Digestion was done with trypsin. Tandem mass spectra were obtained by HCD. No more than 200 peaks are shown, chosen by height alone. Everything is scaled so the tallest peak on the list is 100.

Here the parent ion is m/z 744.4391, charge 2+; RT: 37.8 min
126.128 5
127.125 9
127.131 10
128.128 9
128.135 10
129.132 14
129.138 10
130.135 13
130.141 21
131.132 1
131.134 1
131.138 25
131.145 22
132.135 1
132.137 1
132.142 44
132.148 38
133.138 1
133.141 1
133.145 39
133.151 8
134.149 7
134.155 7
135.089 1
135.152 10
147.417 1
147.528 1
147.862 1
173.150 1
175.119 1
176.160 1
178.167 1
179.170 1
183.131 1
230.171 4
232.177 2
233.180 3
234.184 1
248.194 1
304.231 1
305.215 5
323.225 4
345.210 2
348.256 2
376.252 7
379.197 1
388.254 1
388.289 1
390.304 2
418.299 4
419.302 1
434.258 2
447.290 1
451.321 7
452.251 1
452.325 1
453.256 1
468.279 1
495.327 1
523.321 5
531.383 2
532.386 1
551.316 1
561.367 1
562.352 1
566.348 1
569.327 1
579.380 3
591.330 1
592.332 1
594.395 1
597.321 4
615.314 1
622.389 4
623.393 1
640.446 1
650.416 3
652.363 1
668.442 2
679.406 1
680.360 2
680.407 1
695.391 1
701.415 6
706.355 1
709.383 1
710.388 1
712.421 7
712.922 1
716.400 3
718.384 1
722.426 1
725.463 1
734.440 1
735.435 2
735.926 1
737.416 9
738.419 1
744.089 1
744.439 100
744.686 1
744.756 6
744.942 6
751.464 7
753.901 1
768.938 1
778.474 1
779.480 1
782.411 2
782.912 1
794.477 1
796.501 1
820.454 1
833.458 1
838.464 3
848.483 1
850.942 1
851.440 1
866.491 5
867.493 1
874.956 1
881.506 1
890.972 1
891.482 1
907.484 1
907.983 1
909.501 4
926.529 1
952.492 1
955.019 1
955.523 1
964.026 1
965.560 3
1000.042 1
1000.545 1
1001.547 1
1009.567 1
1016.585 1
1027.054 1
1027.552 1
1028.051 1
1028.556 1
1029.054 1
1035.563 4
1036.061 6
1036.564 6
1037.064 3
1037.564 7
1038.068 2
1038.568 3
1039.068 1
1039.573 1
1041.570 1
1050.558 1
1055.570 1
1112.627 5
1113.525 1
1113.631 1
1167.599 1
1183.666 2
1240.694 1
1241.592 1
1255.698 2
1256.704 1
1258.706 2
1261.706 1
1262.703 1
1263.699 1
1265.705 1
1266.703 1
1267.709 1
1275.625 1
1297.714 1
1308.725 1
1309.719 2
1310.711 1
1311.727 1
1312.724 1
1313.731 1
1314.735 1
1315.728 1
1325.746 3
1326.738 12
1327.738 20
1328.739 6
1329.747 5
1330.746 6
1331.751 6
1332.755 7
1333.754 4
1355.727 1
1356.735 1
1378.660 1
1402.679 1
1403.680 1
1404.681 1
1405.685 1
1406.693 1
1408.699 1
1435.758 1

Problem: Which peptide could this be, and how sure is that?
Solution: (tmtpro)-AFVDTAQK(tmtpro)
Probability correct: 0.99
Next best: none in contention

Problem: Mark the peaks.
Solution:
mz,ion
744.439,prec 2+
132.142,tag reporter
133.145,tag reporter
132.148,tag reporter
131.138,tag reporter
131.145,tag reporter
130.141,tag reporter
129.132,tag reporter
130.135,tag reporter
128.135,tag reporter
127.131,tag reporter
129.138,tag reporter
135.152,tag reporter
737.416,b4
128.128,tag reporter
127.125,tag reporter
133.151,tag reporter
134.149,tag reporter
134.155,tag reporter
751.464,y4
451.321,y1
376.252,b1
1037.564,b7
744.942,prec 2+ iso1
1112.627,y7
866.491,y5
305.215,tag ion
126.128,tag reporter
523.321,b2
622.389,b3
909.501,b6
579.380,y2
650.416,y3
965.560,y6
838.464,b5
1038.568,b7 iso1
735.435,prec-H2O 2+
348.256,a1
735.926,prec-NH3 2+
738.419,b4 iso1
594.395,a3
562.352,y2-NH3
495.327,a2
132.135,tag reporter
133.141,tag reporter
132.137,tag reporter
820.454,b5-H2O
1039.573,b7 iso2
133.138,tag reporter
881.506,a6
452.325,y1 iso1
1113.631,y7 iso1
1009.567,a7
734.440,y4-NH3
131.134,tag reporter
867.493,y5 iso1
131.132,tag reporter
623.393,b3 iso1
848.483,y5-H2O
561.367,y2-H2O